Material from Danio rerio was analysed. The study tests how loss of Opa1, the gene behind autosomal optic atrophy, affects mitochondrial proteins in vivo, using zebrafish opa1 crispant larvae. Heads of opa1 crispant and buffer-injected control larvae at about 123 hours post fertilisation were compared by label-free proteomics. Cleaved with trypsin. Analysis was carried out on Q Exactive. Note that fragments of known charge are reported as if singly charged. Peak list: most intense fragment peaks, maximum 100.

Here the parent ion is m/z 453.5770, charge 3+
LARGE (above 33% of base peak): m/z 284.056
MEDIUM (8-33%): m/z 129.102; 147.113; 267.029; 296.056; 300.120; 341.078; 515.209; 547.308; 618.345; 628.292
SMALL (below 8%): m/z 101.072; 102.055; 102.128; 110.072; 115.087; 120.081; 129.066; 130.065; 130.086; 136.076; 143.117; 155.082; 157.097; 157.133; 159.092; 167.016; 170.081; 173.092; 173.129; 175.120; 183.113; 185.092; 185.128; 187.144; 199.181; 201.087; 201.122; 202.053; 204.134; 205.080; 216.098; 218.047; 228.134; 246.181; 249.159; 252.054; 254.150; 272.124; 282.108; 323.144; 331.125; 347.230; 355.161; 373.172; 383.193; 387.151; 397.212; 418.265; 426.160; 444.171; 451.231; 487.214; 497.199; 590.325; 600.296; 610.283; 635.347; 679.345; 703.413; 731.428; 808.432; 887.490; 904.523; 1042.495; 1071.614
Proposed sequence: PSDSGALIAEATVK (very high, 99%)
Chemical formula: C58H99N15O22; Theoretical neutral mass: 1357.7089 Da; Mass error: +0.2 ppm; Intensity explained: 40%; Source protein: Vitellogenin 2 (vtg2, Q1MTC4); Location: 226-239; Organism: Danio rerio; Order taken from the database: P1-S2
Marked peaks: y1 (147.113), y2 (246.181), y3 (347.230), y4 (418.265), y5 (547.308), y6 (618.345), y7 (731.428), b2 (185.092), b3 (300.120), b4 (387.151), b5 (444.171), b6 (515.209), b7 (628.292), y1-H2O (129.102), y1-NH3 (130.086), y4-NH3^2 (201.122), b3-H2O (282.108), b5-H2O (426.160), b6-H2O (497.199), b7-H2O (610.283), a2 (157.097), a3 (272.124), a6 (487.214), a7 (600.296), internal-SGA (216.098), internal-DSGA (331.125), internal-AEAT (373.172), imm. E (102.055)